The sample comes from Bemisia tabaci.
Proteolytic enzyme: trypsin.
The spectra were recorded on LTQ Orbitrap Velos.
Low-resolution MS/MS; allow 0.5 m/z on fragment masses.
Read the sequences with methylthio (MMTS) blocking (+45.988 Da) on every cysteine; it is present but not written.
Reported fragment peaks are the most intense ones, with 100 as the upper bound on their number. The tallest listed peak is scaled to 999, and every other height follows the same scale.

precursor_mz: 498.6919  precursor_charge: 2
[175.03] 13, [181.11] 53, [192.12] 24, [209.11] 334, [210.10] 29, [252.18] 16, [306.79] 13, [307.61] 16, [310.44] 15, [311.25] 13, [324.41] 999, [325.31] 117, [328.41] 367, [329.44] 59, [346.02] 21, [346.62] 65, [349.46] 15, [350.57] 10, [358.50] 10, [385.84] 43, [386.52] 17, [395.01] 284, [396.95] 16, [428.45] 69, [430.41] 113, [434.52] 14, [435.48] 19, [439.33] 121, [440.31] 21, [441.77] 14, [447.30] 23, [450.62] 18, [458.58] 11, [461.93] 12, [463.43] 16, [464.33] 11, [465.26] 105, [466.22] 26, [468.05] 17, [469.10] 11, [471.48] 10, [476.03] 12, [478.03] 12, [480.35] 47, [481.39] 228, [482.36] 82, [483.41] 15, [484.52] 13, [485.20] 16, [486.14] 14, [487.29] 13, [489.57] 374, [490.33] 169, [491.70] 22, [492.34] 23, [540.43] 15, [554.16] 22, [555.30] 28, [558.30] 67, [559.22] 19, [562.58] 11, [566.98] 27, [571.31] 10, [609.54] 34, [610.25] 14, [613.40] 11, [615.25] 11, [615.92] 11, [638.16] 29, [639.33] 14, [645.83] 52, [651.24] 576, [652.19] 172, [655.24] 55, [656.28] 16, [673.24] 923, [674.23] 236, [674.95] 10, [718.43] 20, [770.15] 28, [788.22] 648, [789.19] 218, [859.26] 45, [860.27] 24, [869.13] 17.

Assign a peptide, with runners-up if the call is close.
HAHPDDCR (prob. 0.99)

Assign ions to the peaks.
ion	m/z
y2	324.41
y3	439.33
y4	554.16
y5	651.24
y6	788.22
y6^2+	395.01
y7	859.26
y7^2+	430.41
b2	209.11
b3	346.02
b5	558.30
b6	673.24
y6-18	770.15
b6-18	655.24
a2	181.11
parent-18^2+	489.57
y3 M+1	440.31
b5 M+1	559.22
y5 M+1	652.19
b6-18 M+1	656.28
b6 M+1	674.23
y6 M+1	789.19
y7 M+1	860.27

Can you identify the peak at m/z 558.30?
The signal at m/z 558.30 corresponds to b5, namely the first 5 residues (HAHPD), charge 1+.

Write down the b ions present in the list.
b2, b3, b5 and b6.

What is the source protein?
Chitin-binding type-2 domain-containing protein (BEMITA_LOCUS8947, A0A9P0AEP4), residues 176 to 183.